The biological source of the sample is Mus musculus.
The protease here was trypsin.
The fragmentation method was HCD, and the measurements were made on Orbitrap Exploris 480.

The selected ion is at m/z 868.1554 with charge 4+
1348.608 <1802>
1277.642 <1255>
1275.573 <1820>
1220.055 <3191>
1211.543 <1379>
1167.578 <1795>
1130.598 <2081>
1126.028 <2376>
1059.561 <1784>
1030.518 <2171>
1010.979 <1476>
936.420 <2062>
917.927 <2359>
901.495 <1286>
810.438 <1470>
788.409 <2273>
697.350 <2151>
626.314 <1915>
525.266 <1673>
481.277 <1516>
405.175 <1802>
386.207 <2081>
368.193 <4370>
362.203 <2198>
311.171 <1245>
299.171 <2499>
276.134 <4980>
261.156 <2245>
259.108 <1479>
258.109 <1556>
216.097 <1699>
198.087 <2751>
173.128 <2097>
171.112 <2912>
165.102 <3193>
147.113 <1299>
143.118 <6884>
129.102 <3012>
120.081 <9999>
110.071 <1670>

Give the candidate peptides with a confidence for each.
{"GLQSIFQEQGMTESVHTWQDHGYLATYTNK": "99%"}

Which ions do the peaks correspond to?
110.07 immonium H; 120.08 immonium F; 129.10 y1-H2O; 143.12 a2; 147.11 y1; 171.11 b2; 198.09 int QS-H2O; 216.10 int QS; 258.11 int QE; 261.16 y2; 276.13 int FQ; 299.17 b3; 362.20 y3; 368.19 b4-H2O; 386.21 b4; 405.18 int FQE; 481.28 b5-H2O; 525.27 y4; 626.31 y5; 697.35 y6; 810.44 y7; 917.93 y15^2; 1010.98 y17^2; 1030.52 y9; 1126.03 y19^2; 1167.58 y10; 1211.54 b21-H2O^2; 1220.06 y21^2; 1275.57 y22-NH3^2; 1348.61 y23^2

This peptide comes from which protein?
Spermine synthase (Sms, P97355), residues 25 to 54.